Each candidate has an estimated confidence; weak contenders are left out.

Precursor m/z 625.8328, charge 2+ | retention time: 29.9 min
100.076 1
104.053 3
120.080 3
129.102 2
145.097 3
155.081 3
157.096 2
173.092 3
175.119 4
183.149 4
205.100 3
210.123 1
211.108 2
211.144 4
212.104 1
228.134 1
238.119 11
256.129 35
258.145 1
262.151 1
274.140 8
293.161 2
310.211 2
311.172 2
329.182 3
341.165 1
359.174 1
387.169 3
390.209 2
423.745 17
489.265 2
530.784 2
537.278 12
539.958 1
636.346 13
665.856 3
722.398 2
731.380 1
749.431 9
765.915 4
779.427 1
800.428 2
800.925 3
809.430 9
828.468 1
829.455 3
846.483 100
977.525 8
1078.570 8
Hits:
- ATTMPLVFQSR | firm, 99%
Molecular formula: C55H91N15O16S | Monoisotopic mass: 1249.6489 Da | Mass error: +1.7 ppm | Intensity explained: 80% | Protein: Phosphoenolpyruvate carboxykinase [GTP] (pckG, B2URF0) | Taxon: Akkermansia muciniphila | Residues whose order the peaks leave open: A1-T2
Fragment matches: y7 at 846.483 | b3-18 at 256.129 | y7^2 at 423.745 | y5 at 636.346 | y4 at 537.278 | y6 at 749.431 | b3 at 274.140 | y9 at 1078.570 | y8 at 977.525 | internal PL at 211.144 | y1 at 175.119 | internal PL-28 at 183.149 | imm F at 120.080 | a2 at 145.097 | b4-18 at 387.169 | b2-18 at 155.081 | y7-17 at 829.455 | imm M at 104.053 | b2 at 173.092 | y9-18^2 at 530.784 | y8^2 at 489.265 | internal PLV at 310.211 | y3 at 390.209 | y2 at 262.151 | y7-18 at 828.468

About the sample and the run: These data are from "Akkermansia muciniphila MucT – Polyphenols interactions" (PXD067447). The origin of the sample is Akkermansia muciniphila ATCC BAA-835. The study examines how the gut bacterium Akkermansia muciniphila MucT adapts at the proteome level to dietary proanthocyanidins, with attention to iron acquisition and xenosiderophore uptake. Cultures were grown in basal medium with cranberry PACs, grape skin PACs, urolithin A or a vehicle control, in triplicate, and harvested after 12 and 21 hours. Recorded for this sample: strain: MucT (ATCC BAA-835); material: cells; medium: basal medium; treatment: vehicle control; time: 12 h. Peptides were generated by digestion with trypsin. Instrument and fragmentation method: Orbitrap Exploris 480, HCD.